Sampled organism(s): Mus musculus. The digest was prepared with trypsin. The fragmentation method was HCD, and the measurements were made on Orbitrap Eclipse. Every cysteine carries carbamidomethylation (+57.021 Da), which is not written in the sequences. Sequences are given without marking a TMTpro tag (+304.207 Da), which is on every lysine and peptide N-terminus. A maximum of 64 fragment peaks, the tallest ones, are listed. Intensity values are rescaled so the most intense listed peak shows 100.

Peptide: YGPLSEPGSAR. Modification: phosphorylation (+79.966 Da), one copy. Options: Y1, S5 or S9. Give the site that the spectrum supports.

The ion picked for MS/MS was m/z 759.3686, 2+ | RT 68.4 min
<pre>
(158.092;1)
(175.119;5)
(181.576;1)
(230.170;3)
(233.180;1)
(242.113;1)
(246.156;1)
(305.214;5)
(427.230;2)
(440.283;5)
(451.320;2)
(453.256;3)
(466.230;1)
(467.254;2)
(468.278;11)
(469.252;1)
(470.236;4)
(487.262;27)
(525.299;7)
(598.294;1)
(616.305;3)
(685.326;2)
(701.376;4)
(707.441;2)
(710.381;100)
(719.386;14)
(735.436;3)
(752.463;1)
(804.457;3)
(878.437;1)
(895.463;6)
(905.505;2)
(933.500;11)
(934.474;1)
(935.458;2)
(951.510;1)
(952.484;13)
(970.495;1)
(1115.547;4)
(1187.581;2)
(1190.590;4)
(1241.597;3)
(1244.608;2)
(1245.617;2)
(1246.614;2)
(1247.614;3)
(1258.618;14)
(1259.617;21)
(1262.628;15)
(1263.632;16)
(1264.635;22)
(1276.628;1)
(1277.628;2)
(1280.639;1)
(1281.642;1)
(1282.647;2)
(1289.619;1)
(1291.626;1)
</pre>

What is seen for b1 at 468.278, b2 at 525.299 and b4 at 735.436 fits S5 and does not fit Y1. y5 at 487.262 and y6 at 616.305 can be explained by S5 but not by S9. The site of modification is S5; the peptide is YGPLS[Phospho]EPGSAR.

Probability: 99%
Labelled peaks:
* 158.092 = y1-NH3
* 175.119 = y1
* 242.113 = internal-PGS
* 246.156 = y2
* 305.214 = cleaved tag
* 440.283 = a1
* 468.278 = b1
* 469.252 = y5-H2O
* 470.236 = y5-NH3
* 487.262 = y5
* 525.299 = b2
* 598.294 = y6-H2O
* 616.305 = y6
* 685.326 = y7-H3PO4
* 707.441 = a4
* 710.381 = prec-H3PO4^2+
* 735.436 = b4
* 804.457 = b5-H3PO4
* 895.463 = y9-H3PO4
* 933.500 = b6-H3PO4
* 952.484 = y10-H3PO4